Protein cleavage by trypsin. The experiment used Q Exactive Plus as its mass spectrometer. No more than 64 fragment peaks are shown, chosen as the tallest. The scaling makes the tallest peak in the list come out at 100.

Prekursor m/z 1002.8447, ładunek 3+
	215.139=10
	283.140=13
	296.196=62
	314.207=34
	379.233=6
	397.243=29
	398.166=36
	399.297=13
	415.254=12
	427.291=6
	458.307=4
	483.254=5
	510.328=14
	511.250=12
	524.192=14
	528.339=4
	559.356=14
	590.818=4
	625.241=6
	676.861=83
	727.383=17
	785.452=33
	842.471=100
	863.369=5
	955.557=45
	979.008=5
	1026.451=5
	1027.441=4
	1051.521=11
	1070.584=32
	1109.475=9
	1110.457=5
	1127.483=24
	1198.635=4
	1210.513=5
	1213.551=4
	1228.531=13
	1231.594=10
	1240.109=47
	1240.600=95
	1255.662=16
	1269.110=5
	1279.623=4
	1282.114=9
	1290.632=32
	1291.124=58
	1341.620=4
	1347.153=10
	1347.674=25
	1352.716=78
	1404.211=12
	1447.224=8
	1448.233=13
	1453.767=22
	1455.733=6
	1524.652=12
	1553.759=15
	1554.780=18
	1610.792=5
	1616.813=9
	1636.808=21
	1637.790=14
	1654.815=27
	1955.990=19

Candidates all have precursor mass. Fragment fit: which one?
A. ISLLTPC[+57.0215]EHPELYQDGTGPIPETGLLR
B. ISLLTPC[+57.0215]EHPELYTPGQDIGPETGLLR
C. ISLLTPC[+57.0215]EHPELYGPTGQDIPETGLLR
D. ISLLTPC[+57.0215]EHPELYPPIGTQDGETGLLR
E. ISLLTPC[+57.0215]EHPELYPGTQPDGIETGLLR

Candidate B. Matched b and y ions: 16 for A, 24 for B, 18 for C, 15 for D and 17 for E.

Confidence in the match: high, 99%
Ions assigned: y4 at 458.307, y5 at 559.356, y7 at 785.452, y8 at 842.471, y9 at 955.557, y10 at 1070.584, y11 at 1198.635, y12 at 1255.662, y13 at 1352.716, y13++ at 676.861, y14 at 1453.767, y14++ at 727.383, y15 at 1616.813, y18 at 1955.990, y22++ at 1240.109, y23++ at 1290.632, y24++ at 1347.153, y26++ at 1447.224, b3 at 314.207, b4 at 427.291, b5 at 528.339, b9 at 1051.521, b13 at 1553.759, b14 at 1654.815, y11-H2O++ at 590.818, y22-NH3++ at 1231.594, y23-NH3++ at 1282.114, b3-H2O at 296.196, b5-H2O at 510.328, b14-H2O at 1636.808, a4 at 399.297, int LT at 215.139, int PGQ at 283.140, int PGQD at 398.166, int SLLT at 415.254, int PGQDI at 511.250, int PC[+57.0215]EH at 524.192, y23++ iso1 at 1291.124